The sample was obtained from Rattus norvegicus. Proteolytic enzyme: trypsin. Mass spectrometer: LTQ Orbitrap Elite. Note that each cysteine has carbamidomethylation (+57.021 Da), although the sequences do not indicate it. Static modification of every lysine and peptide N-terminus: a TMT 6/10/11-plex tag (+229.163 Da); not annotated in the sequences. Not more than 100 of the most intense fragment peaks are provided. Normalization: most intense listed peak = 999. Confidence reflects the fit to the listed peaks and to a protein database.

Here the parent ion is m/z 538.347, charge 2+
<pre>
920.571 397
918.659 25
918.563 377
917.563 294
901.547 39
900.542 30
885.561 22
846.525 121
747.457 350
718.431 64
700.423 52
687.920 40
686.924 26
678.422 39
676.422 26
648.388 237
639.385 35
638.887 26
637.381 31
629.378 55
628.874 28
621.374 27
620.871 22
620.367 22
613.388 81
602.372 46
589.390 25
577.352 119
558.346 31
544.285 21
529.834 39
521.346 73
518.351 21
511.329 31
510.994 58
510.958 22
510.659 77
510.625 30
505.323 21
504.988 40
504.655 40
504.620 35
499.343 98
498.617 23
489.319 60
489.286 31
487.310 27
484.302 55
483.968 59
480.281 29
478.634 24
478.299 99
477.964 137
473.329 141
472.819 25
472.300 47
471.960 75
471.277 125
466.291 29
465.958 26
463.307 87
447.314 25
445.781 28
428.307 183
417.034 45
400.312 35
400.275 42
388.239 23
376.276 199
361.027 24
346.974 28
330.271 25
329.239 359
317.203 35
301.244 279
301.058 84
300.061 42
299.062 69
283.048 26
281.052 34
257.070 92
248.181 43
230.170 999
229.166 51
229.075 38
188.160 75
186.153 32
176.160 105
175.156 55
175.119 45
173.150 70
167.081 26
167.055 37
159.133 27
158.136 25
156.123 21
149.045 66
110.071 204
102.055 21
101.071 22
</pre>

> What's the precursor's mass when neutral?
The m/z less the proton mass (1.00728), all multiplied by 2, is 1074.679 Da.

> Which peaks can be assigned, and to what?
y1 376.28 | y2 447.31 | y3 518.35 | y4 589.39 | y5 676.42 | y6 747.46 | b1 329.24 | b2 400.28 | b3 487.31 | b4 558.35 | b5 629.38 | b6 700.42 | a1 301.24 | prec-NH3++ 529.83 | tag ion 230.17

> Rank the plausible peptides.
VASAAAK [high, 99%]

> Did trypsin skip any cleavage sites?
No.